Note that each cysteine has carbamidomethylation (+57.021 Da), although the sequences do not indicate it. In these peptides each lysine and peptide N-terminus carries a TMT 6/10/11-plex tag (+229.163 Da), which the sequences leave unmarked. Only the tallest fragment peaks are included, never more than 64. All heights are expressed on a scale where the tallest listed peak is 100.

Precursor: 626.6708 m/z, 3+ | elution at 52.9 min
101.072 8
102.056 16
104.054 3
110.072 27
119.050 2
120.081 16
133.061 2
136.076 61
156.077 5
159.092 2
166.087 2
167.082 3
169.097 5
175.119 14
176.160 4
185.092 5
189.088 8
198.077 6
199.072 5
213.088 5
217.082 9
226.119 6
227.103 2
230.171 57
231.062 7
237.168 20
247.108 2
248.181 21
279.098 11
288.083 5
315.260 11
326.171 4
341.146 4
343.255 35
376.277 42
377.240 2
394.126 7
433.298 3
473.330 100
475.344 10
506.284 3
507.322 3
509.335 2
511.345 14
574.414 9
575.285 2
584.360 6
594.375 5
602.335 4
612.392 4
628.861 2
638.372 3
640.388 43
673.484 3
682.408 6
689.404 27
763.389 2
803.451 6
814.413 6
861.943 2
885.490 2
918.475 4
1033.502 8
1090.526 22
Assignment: LPAEYDDGVSEPK, probability 0.99
Modified residues: only the fixed ones
Chemical formula: C78[13C]8H134N16[15N]2O28
Mass error: +4.3 ppm
Bonds covered: 10 of 12
From protein: Myeloid-specific peroxidase (mpx, I3J6I9)
Species: Oreochromis niloticus
Neutral mass: 1876.991 Da
Cleavage: one end was not made by the enzyme
Labelled peaks:
101.072 8 ?
102.056 16 E immonium
104.054 3 ?
110.072 27 ?
119.050 2 ?
120.081 16 ?
133.061 2 ?
136.076 61 Y immonium
156.077 5 ?
159.092 2 ?
166.087 2 ?
167.082 3 ?
169.097 5 internal PA
175.119 14 ?
176.160 4 ?
185.092 5 ?
189.088 8 internal SE-CO
198.077 6 ?
199.072 5 internal SE-H2O
213.088 5 ?
217.082 9 internal SE
226.119 6 ?
227.103 2 internal EP
230.171 57 cleaved tag
231.062 7 internal DD
237.168 20 y2^2+
247.108 2 ?
248.181 21 ?
279.098 11 internal YD
288.083 5 internal DDG
315.260 11 a1
326.171 4 ?
341.146 4 ?
343.255 35 b1
376.277 42 y1
377.240 2 ?
394.126 7 internal YDD
433.298 3 ?
473.330 100 y2
475.344 10 ?
506.284 3 ?
507.322 3 ?
509.335 2 ?
511.345 14 b3
574.414 9 ?
575.285 2 ?
584.360 6 y3-H2O
594.375 5 ?
602.335 4 ?
612.392 4 a4
628.861 2 ?
638.372 3 ?
640.388 43 b4
673.484 3 ?
682.408 6 ?
689.404 27 y4
763.389 2 ?
803.451 6 b5
814.413 6 ?
861.943 2 ?
885.490 2 ?
918.475 4 b6
1033.502 8 b7
1090.526 22 b8

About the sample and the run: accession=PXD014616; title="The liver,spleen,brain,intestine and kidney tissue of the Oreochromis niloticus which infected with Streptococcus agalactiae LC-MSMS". In terms of species, the sample is from Oreochromis niloticus niloticus. Experimental condition: fraction: 5. Cleaved with trypsin. Peptides were fragmented with HCD and the spectra were recorded on Q Exactive.